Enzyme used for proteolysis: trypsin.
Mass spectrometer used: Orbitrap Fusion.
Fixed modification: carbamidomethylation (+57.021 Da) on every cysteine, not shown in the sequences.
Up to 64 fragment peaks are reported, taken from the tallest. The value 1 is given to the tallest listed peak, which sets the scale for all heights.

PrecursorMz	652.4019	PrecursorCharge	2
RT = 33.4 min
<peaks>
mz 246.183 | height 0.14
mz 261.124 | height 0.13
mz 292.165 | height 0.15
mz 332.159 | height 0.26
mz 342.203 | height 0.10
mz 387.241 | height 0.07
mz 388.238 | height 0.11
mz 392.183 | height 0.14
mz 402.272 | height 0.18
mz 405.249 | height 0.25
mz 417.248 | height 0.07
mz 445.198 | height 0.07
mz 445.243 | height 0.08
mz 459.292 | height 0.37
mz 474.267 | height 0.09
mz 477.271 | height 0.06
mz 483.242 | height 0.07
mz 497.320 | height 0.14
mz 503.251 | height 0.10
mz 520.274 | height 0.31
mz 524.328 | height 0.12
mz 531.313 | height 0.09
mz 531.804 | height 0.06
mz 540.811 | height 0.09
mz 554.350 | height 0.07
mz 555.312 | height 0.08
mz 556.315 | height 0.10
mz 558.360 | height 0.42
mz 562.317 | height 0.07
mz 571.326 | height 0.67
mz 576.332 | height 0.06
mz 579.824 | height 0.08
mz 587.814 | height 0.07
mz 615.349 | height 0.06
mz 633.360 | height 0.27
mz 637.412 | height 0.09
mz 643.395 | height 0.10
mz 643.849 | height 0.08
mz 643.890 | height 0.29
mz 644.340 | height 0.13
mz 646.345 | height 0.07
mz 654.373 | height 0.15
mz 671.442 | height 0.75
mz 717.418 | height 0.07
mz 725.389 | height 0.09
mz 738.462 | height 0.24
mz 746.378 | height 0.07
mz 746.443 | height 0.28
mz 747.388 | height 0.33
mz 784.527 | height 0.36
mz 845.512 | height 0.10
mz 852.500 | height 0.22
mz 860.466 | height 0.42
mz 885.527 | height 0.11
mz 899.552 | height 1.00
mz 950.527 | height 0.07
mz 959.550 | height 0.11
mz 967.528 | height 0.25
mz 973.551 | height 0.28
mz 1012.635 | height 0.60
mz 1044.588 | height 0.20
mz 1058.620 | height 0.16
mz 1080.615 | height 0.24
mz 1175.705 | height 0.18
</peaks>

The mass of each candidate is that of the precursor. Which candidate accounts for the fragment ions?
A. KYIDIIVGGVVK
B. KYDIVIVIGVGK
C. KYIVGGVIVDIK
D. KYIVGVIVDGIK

A (KYIDIIVGGVVK).

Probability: 99%
Fragment assignments: y2 = 246.18; y4 = 402.27; y5 = 459.29; y6 = 558.36; y7 = 671.44; y8 = 784.53; y9 = 899.55; y10 = 1012.64; y11 = 1175.71; b2 = 292.17; b3 = 405.25; b4 = 520.27; b5 = 633.36; b6 = 746.44; b7 = 845.51; b9 = 959.55; b10 = 1058.62; b3-H2O = 387.24; b4-NH3 = 503.25; b5-H2O = 615.35; prec-H2O^2 = 643.40; prec-NH3^2 = 643.89; int IDI = 342.20; int YID = 392.18